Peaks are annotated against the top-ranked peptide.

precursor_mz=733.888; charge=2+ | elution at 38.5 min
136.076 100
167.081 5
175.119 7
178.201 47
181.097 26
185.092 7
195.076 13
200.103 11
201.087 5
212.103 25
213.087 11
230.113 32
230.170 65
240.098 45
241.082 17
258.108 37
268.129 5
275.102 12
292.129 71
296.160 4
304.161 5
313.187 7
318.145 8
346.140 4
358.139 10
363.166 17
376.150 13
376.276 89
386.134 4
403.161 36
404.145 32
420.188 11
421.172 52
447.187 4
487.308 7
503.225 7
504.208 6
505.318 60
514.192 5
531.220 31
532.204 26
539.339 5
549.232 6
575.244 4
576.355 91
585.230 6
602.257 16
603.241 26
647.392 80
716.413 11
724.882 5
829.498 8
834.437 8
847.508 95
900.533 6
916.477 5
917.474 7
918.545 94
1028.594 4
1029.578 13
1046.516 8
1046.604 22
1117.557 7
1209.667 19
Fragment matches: immonium Y at 136.076, y6 at 847.508, y7 at 918.545, y3 at 576.355, y1 at 376.276, y4 at 647.392, int. YQ at 292.129, cleaved tag at 230.170, y2 at 505.318, b3 at 421.172, b2-H2O at 240.098, b2 at 258.108, b3-H2O at 403.161, a2 at 230.113, b3-NH3 at 404.145, b4-H2O at 531.220, b5-NH3 at 603.241, b4-NH3 at 532.204, y8 at 1046.604, y9 at 1209.667, int. YQA at 363.166, b2-NH3 at 241.082, b5-H2O at 602.257, y8-NH3 at 1029.578, y5-H2O at 716.413, int. QA at 200.103, y6-H2O at 829.498, int. QAL at 313.187, y2-H2O at 487.308, y7-H2O at 900.533, b4 at 549.232, precursor-H2O(2+) at 724.882, int. AE at 201.087, y8-H2O at 1028.594
Plausible peptides:
- QEYQALSAAEK(+229.16): 99%
Chemical formula: C61[13C]4H104N15[15N]O22; Monoisotopic mass: 1465.7616 Da; Backbone bonds with an ion: 8 of 10; Protein's organism: Mus musculus; Neutral mass: 1465.761 Da

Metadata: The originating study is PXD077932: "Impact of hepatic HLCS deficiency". Source species: Mus musculus. Recorded for this sample: run type: fraction series; material: liver; genotype: Hlcs floxed; time: 24 h fasted; tmt mix: eGFP-injected control and iCre-injected Hlcs liver knockout; fraction: 6. Enzyme: trypsin. Spectra were recorded on Orbitrap Fusion Lumos using HCD fragmentation.